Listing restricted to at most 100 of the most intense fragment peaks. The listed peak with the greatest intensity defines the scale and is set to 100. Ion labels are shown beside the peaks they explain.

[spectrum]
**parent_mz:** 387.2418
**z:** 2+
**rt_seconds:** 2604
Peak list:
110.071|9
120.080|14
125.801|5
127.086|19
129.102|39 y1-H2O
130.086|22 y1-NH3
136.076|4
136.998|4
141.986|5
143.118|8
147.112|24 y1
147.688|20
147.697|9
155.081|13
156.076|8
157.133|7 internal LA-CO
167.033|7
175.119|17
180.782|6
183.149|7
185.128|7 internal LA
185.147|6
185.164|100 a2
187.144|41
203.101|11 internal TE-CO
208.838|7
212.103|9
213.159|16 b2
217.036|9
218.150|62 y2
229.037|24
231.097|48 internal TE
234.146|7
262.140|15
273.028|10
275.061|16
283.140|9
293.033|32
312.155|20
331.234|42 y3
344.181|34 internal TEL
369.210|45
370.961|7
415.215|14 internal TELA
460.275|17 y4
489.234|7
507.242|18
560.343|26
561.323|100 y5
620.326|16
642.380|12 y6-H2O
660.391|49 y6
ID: IVTELAK 99%
Mods: none
Precursor error: -0.5 ppm
Share of listed intensity explained: 56%
Backbone bonds with an ion: 6 of 6
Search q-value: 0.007

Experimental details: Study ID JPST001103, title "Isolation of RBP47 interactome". Species sampled: Arabidopsis thaliana. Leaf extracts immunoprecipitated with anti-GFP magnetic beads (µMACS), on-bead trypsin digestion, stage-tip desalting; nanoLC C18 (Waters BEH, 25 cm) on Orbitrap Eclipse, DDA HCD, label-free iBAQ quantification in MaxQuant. Experimental condition: material: leaf; extract: anti-GFP immunoprecipitate, on-bead tryptic digest. The protease used was trypsin.